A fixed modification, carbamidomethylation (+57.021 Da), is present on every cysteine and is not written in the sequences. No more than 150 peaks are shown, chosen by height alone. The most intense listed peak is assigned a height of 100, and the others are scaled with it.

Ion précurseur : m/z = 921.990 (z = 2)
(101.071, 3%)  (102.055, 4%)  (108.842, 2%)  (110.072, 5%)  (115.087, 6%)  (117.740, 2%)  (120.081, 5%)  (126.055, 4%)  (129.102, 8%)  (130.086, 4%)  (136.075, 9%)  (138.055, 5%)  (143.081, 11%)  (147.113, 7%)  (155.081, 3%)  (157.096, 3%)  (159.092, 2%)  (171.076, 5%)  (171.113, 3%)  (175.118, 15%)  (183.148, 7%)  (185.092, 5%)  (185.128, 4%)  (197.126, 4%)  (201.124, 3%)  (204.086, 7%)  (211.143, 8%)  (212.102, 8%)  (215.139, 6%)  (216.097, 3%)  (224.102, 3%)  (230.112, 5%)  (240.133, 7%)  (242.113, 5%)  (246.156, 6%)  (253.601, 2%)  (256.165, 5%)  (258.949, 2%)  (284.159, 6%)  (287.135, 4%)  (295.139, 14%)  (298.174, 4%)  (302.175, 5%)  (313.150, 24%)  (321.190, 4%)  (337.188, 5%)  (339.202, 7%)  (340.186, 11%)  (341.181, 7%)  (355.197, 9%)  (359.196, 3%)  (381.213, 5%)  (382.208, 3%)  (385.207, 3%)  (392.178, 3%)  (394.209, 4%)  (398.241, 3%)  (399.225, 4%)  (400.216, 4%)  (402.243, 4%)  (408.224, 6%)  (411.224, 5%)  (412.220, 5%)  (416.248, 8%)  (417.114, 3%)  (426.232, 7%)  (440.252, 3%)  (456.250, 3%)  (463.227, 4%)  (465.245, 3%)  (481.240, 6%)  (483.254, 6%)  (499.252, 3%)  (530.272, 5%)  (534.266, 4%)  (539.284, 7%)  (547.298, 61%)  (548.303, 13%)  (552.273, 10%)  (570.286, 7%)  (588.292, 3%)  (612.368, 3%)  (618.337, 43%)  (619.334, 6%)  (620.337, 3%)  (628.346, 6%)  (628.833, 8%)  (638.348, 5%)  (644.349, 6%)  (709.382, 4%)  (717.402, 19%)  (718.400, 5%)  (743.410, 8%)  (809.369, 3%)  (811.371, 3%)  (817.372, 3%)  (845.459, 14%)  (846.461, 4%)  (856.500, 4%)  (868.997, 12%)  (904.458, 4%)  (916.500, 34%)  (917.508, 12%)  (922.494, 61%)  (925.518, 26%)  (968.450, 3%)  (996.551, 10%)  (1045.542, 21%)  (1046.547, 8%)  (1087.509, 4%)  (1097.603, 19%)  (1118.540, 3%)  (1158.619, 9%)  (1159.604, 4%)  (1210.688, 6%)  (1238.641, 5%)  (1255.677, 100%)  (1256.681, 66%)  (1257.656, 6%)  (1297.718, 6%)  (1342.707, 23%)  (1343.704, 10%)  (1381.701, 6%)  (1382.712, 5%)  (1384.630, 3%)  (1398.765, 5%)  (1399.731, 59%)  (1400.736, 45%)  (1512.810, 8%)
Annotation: {"101.071": "imm Q", "102.055": "imm E", "115.087": "a2", "120.081": "imm F", "143.081": "b2", "155.081": "int PG", "157.096": "int SP-CO", "171.113": "int LG", "175.118": "y1", "183.148": "int PL-CO", "185.092": "int SP", "197.126": "int TL-H2O", "211.143": "int PL", "212.102": "b3-H2O", "215.139": "int TL", "224.102": "int GSP-H2O", "230.112": "b3", "242.113": "int GSP", "246.156": "y2", "298.174": "int SPL", "313.150": "b4-H2O", "340.186": "int PLE", "355.197": "int LGSP", "411.224": "int PLEA", "426.232": "b5-H2O", "483.254": "b6-H2O", "530.272": "y5-NH3", "539.284": "int PLEAQ", "547.298": "y5", "548.303": "y5 isotope", "570.286": "b7-H2O", "588.292": "b7", "618.337": "y6", "628.346": "y12++", "638.348": "int PLEAQV", "717.402": "y7", "718.400": "y7 isotope", "845.459": "y8", "846.461": "y8 isotope", "916.500": "y9", "917.508": "y9 isotope", "1045.542": "y10", "1046.547": "y10 isotope", "1158.619": "y11", "1238.641": "y12-NH3", "1255.677": "y12", "1256.681": "y12 isotope", "1342.707": "y13", "1343.704": "y13 isotope", "1381.701": "y14-H2O", "1382.712": "y14-H2O isotope", "1399.731": "y14", "1400.736": "y14 isotope", "1512.810": "y15"}
Ranking:
1) AASTLGSPLEAQVAPGFAR: firm
Mods: none
Formula: C81H131N23O26
Monoisotopic mass: 1841.9636 Da
Explained intensity: 63%
Protein: Brain-enriched guanylate kinase-associated protein (Begain, Q68EF6)
Taxon: Mus musculus

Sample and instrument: Derived from Mus musculus. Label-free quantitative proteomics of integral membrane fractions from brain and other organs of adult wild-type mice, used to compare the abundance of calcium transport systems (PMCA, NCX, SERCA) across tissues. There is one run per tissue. Experimental condition: genotype: wild type; material: forebrain; extract: integral membrane fraction (carbonate-extracted); time: adult. The digestion used trypsin.